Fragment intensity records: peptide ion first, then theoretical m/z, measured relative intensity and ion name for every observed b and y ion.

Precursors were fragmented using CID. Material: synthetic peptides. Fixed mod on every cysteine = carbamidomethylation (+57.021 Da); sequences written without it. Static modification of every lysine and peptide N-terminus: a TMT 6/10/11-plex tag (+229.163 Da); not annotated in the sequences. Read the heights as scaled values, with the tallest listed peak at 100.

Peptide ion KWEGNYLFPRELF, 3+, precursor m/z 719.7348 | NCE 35
279.170	2	y2
294.218	8	b1^2
387.257	9	b2^2
408.213	2	y3
451.779	45	b3^2
480.289	10	b4^2
537.311	61	b5^2
564.314	1	y4
587.428	10	b1
599.816	1	y9^2
618.843	86	b6^2
628.327	3	y10^2
661.367	50	y5
675.385	100	b7^2
692.848	4	y11^2
748.919	50	b8^2
773.507	1	b2
797.445	4	b9^2
808.435	36	y6
875.496	1	b10^2
902.550	2	b3
921.519	29	y7
940.017	3	b11^2
959.571	2	b4
996.559	2	b12^2
1073.614	4	b5
1084.583	11	y8
1198.625	4	y9
1236.678	2	b6
1255.647	23	y10
1349.762	3	b7
1384.690	3	y11
1496.830	3	b8
1570.769	5	y12

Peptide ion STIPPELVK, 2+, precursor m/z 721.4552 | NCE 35
317.202	3	b1
376.276	10	y1
418.250	21	b2
456.292	9	y6^2
475.344	4	y2
512.834	10	y7^2
531.334	52	b3
588.428	7	y3
628.387	2	b4
814.524	7	y5
854.482	4	b6
911.576	100	y6
967.566	3	b7
1024.660	5	y7
1066.635	5	b8
1125.708	2	y8

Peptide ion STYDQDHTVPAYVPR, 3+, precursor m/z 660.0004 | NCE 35
272.172	2	y2
351.700	1	y6^2
371.240	1	y3
418.250	1	b2
520.288	6	y9^2
534.303	2	y4
538.746	14	b7^2
581.313	7	b3
589.270	27	b8^2
605.341	2	y5
638.804	19	b9^2
641.831	5	y11^2
696.340	24	b4
702.393	100	y6
722.849	1	b11^2
801.462	20	y7
804.381	4	b12^2
824.399	4	b5
853.915	5	b13^2
902.509	19	y8
939.426	22	b6
1039.568	1	y9

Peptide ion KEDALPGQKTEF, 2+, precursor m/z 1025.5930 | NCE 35
587.428	13	b1
649.379	1	b8^2
716.471	11	b2
732.383	1	y11^2
753.434	10	y4
828.008	26	b9^2
831.498	100	b3
878.532	25	b10^2
881.493	4	y5
902.535	33	b4
938.514	8	y6
943.054	71	b11^2
1015.619	22	b5
1035.567	58	y7
1112.672	1	b6
1148.651	10	y8
1169.693	3	b7
1219.688	66	y9
1297.752	6	b8
1334.715	8	y10
1463.758	6	y11

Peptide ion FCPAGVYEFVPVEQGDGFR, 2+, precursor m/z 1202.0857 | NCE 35
377.239	6	b1
379.209	35	y3
494.236	1	y4
537.269	33	b2
551.257	2	y5
634.322	3	b3
679.316	14	y6
705.359	13	b4
762.381	9	b5
808.358	2	y7
821.399	2	y14^2
861.449	33	b6
885.428	1	y16^2
1004.480	100	y9
1024.512	24	b7
1103.548	22	y10
1153.555	52	b8
1250.616	24	y11
1300.623	43	b9
1379.659	7	y12
1399.692	79	b10
1496.745	2	b11
1542.722	14	y13
1595.813	16	b12
1641.791	4	y14
1698.812	12	y15
1724.856	8	b13
1866.902	26	y17

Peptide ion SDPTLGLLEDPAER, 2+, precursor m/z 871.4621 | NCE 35
317.202	3	b1
432.229	47	b2
472.251	98	y4
587.278	4	y5
630.330	3	b4
716.321	2	y6
743.414	5	b5
800.435	3	b6
829.405	3	y7
913.519	6	b7
942.489	1	y8
999.511	7	y9
1026.603	5	b8
1112.595	2	y10
1155.646	10	b9
1270.673	100	b10
1310.695	55	y12
1425.722	1	y13
1567.805	3	b13

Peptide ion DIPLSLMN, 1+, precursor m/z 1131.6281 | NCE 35
345.197	20	b1
458.281	48	b2
555.334	7	b3
668.418	28	b4
674.354	24	y6
755.450	42	b5
787.438	9	y7
868.534	70	b6
999.575	100	b7

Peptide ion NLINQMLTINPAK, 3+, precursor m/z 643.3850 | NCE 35
272.686	3	y3^2
329.708	4	y4^2
376.276	5	y1
386.250	1	y5^2
436.774	2	y6^2
447.313	3	y2
457.297	1	b2
544.366	33	y3
570.381	25	b3
622.865	100	y9^2
658.409	25	y4
684.424	6	b4
771.493	2	y5
812.483	3	b5
872.540	2	y6
943.523	3	b6
1056.607	3	b7
1157.655	1	b8

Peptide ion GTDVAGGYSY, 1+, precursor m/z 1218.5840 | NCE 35
388.239	4	b2
503.266	100	b3
602.335	43	b4
673.372	45	b5
730.393	28	b6
787.415	51	b7
932.400	3	y9
950.478	94	b8
1037.510	70	b9

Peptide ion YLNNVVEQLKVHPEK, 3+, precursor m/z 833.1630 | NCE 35
301.689	10	y3^2
370.219	3	y4^2
376.276	72	y1
393.234	10	b1
505.318	17	y2
506.318	17	b2
598.382	10	y6^2
602.371	100	y3
620.361	14	b3
654.924	10	y7^2
718.953	17	y8^2
734.403	17	b4
739.430	28	y4
783.474	48	y9^2
838.498	7	y5
880.030	59	b11^2
882.543	7	y11^2
932.540	10	b6
939.564	24	y12^2
948.559	100	b12^2
997.085	10	b13^2
1053.128	17	y14^2
1061.583	45	b7
1189.641	14	b8
1195.756	7	y6
1302.725	7	b9
1308.840	7	y7
1436.899	10	y8

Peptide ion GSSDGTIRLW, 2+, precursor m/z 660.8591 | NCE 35
205.097	6	y1
287.192	13	b1
318.181	12	y2
344.711	4	y5^2
373.221	3	y6^2
374.224	4	b2
430.735	10	y7^2
461.256	6	b3
474.282	33	y3
502.272	90	b8^2
517.767	6	y9^2
558.814	64	b9^2
576.283	100	b4
587.366	36	y4
633.304	65	b5
688.414	3	y5
734.352	16	b6
745.436	85	y6
847.436	14	b7
860.462	4	y7
947.495	1	y8
1003.537	9	b8
1034.526	3	y9
1116.621	3	b9

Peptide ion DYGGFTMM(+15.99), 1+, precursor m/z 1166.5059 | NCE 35
345.197	5	b1
508.260	7	b2
565.282	6	b3
622.303	10	b4
659.253	1	y6
769.372	29	b5
822.316	7	y7
870.419	35	b6
1001.460	100	b7

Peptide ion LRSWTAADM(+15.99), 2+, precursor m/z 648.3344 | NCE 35
281.080	2	y2
437.261	2	b5^2
472.779	3	b6^2
499.355	2	b2
508.298	7	b7^2
565.811	100	b8^2
772.467	2	b4
944.552	2	b6
1015.589	3	b7
1130.616	2	b8